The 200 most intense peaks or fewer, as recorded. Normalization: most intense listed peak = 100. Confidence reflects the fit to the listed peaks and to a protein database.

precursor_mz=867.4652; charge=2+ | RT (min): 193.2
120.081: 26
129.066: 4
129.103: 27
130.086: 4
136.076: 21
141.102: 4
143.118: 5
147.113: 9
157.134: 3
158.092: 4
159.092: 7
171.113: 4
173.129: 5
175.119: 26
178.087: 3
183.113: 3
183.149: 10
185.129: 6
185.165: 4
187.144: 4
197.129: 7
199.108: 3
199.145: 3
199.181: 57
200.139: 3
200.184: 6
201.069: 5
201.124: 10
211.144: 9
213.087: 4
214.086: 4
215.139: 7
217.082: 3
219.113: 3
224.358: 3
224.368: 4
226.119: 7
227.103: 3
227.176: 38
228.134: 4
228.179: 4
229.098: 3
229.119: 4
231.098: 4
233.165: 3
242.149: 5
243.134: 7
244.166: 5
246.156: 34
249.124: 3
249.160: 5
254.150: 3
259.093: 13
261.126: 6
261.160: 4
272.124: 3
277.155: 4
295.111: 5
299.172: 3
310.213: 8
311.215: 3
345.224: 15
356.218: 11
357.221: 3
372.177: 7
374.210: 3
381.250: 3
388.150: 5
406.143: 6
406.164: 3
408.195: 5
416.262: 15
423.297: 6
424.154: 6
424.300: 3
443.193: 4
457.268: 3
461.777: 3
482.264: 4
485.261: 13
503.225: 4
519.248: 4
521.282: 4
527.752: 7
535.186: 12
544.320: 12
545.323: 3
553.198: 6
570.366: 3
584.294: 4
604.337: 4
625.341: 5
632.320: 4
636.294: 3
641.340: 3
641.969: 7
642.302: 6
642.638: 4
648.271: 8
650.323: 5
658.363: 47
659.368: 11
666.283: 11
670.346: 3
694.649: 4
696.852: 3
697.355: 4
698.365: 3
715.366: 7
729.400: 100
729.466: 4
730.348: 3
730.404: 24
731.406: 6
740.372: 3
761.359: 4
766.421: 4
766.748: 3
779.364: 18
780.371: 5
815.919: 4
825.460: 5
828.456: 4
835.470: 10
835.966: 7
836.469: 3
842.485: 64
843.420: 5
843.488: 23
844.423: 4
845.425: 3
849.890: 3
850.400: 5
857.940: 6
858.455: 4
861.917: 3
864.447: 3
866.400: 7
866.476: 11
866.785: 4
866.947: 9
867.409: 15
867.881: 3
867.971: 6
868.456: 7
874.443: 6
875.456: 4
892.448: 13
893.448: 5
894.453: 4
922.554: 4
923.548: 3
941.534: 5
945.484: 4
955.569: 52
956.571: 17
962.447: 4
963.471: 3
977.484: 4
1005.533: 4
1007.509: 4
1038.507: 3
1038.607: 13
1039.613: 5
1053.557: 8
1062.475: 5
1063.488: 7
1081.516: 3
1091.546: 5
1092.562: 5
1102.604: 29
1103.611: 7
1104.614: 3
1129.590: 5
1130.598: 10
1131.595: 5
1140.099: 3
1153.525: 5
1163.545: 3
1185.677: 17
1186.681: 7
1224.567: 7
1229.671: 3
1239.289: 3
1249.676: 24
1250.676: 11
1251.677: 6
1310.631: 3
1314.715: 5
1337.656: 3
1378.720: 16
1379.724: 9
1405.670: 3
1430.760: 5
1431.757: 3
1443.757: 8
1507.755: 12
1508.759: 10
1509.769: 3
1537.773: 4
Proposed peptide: LIEEFM[Oxidation]LLANQAVAR
Confidence: 99%
Elemental formula: C77H128N20O23S | Theoretical neutral mass: 1732.9182 Da | Precursor error: -1.4 ppm | Explained intensity: 63% | Backbone bonds with an ion: 13 of 14 | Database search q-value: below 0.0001 | Observed mass: 1732.916 Da | Residues the ladder does not order: none
Marked peaks: imm F = 120.081, AV-CO internal = 143.118, LA-CO internal = 157.134, y1-NH3 = 158.092, AV internal = 171.113, y1 = 175.119, LA internal = 185.129, a2 = 199.181, a2 13C = 200.184, IE-CO internal = 215.139, b2 = 227.176, b2 13C = 228.179, EE-CO internal = 231.098, AVA internal = 242.149, IE internal = 243.134, y2 = 246.156, EE internal = 259.093, M[Oxidation]L internal = 261.126, FM[Oxidation] internal = 295.111, LAN internal = 299.172, y3 = 345.224, b3 = 356.218, b3 13C = 357.221, IEE internal = 372.177, M[Oxidation]LL internal = 374.210, EEF-H2O internal = 388.150, EFM[Oxidation]-H2O internal = 406.143, EEF internal = 406.164, FM[Oxidation]L internal = 408.195, y4 = 416.262, EFM[Oxidation] internal = 424.154, a4 = 457.268, b4 = 485.261, IEEF internal = 519.248, FM[Oxidation]LL internal = 521.282, y5 = 544.320, y5 13C = 545.323, EEFM[Oxidation] internal = 553.198, y11 2+ = 625.341, y6-NH3 = 641.340, y6 = 658.363, y6 13C = 659.368, b6-CH4SO = 715.366, y7 = 729.400, y7 13C = 730.404, y7 13C2 = 731.406, b6-H2O = 761.359, b6 = 779.364, b6 13C = 780.371, y8-NH3 = 825.460, b7-CH4SO = 828.456, parent-CH4SO 2+ = 835.470, parent-CH4SO 2+ 13C = 835.966, parent-CH4SO 2+ 13C2 = 836.469, y8 = 842.485, y8 13C = 843.488, parent-H2O 2+ = 858.455, b7-H2O = 874.443, b7 = 892.448, b7 13C = 893.448, b7 13C2 = 894.453, b8-CH4SO = 941.534, y9 = 955.569, y9 13C = 956.571, b8 = 1005.533, y10-CH4SO = 1038.607, y10-CH4SO 13C = 1039.613, y10 = 1102.604, y10 13C = 1103.611, y10 13C2 = 1104.614, y11-CH4SO = 1185.677, y11-CH4SO 13C = 1186.681, y11 = 1249.676, y11 13C = 1250.676, y11 13C2 = 1251.677, y12-CH4SO = 1314.715, y12 = 1378.720, y12 13C = 1379.724, y13-CH4SO = 1443.757, y13 = 1507.755, y13 13C = 1508.759, y13 13C2 = 1509.769

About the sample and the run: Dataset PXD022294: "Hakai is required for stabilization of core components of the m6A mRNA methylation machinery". Source species: Drosophila melanogaster. Enzyme: trypsin. Tandem mass spectra were obtained on Q Exactive Plus by means of HCD fragmentation.